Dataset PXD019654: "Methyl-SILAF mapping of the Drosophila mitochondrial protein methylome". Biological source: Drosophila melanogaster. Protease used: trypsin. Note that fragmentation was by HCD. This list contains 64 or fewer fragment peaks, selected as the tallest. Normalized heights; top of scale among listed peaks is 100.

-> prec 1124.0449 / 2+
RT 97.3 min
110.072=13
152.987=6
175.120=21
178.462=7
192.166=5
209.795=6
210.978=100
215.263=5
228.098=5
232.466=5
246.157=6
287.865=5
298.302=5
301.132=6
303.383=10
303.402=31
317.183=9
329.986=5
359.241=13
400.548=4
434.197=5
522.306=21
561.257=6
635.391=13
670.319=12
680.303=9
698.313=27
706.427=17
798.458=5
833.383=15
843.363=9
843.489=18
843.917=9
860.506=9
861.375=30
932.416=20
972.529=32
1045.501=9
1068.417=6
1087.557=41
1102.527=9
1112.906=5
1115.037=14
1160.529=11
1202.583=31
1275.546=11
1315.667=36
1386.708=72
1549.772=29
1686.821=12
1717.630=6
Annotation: 175.120 -> y1 +R; 246.157 -> y2 +A; 359.241 -> y3 +L; 522.306 -> y4 +Y; 635.391 -> y5 +L; 706.427 -> y6 +A; 843.489 -> y7 +H; 972.529 -> y8 +E; 1087.557 -> y9 +D; 1202.583 -> y10 +D; 1315.667 -> y11 +L; 1386.708 -> y12 +A; 1549.772 -> y13 +Y; 1686.821 -> y14 +H; 843.917 -> y14^2; 561.257 -> b6; 698.313 -> b7 +H; 861.375 -> b8 +Y; 932.416 -> b9 +A; 1045.501 -> b10 +L; 1160.529 -> b11 +D; 1275.546 -> b12 +D; 228.098 -> b3-H2O; 680.303 -> b7-H2O; 843.363 -> b8-H2O; 670.319 -> a7; 833.383 -> a8; 1115.037 -> prec-H2O^2; 301.132 -> internal-HY; 110.072 -> Imm-H
Plausible peptides:
- TSGVTDHYALDDEHALYLAR - confident
Modified residues: none
Theoretical neutral mass: 2246.0604 Da
Precursor mass error: +6.6 ppm
Bonds covered: 14 of 19
Neutral mass: 2246.075 Da